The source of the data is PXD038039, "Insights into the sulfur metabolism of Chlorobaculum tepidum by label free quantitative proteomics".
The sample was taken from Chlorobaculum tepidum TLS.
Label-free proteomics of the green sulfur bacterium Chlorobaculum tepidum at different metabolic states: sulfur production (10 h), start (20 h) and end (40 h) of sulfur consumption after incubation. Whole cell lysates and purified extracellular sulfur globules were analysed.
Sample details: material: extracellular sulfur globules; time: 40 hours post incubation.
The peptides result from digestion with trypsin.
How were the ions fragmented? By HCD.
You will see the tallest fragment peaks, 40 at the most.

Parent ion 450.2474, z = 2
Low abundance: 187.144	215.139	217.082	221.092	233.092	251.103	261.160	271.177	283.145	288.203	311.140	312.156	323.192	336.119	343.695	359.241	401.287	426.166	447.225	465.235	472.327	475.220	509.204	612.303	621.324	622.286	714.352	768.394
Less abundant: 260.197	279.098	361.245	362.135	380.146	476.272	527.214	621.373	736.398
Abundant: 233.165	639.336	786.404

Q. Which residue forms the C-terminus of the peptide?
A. K, that is, lysine.

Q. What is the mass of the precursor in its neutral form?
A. The calculation (m/z − 1.00728) × 2 returns 898.480 Da.

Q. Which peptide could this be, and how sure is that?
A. {"LFYDTIK": 0.99}

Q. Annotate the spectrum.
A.
260.197 → y2
361.245 → y3
476.272 → y4
639.336 → y5
786.404 → y6
261.160 → b2
621.324 → y5-H2O
768.394 → y6-H2O
622.286 → b5-H2O
233.165 → a2
187.144 → int. TI-CO
215.139 → int. TI
217.082 → int. DT
251.103 → int. YD-CO
279.098 → int. YD
283.145 → int. FY-CO
311.140 → int. FY
362.135 → int. YDT-H2O
380.146 → int. YDT
426.166 → int. FYD
527.214 → int. FYDT

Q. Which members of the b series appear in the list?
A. b2.

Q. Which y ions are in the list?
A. y2, y3, y4, y5 and y6.

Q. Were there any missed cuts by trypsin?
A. None present.